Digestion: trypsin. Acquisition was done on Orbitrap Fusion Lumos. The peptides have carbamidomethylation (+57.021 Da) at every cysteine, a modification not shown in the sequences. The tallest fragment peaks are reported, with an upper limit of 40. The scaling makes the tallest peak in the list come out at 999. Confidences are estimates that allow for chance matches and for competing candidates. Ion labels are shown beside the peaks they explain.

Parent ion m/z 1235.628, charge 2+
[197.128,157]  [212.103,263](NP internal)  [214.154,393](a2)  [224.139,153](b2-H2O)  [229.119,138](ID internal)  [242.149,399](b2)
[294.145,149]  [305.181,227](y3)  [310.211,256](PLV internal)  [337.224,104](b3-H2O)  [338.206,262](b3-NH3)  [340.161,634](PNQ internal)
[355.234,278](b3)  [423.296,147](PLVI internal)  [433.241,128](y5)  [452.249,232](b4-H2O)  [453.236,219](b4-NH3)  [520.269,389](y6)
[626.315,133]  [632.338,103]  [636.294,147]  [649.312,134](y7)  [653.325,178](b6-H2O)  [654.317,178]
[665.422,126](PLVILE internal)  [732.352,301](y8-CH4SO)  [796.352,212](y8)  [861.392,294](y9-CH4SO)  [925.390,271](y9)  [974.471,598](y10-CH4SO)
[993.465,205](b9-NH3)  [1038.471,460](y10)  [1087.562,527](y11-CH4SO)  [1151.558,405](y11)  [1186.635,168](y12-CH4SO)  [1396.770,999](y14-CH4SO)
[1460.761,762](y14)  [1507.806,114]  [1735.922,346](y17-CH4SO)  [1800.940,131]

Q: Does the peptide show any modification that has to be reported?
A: Yes. Modification list: oxidation on M16.

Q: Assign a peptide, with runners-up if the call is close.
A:
1) QLIDSNPNQPLVILEM[Oxidation]ESGASAK, 0.99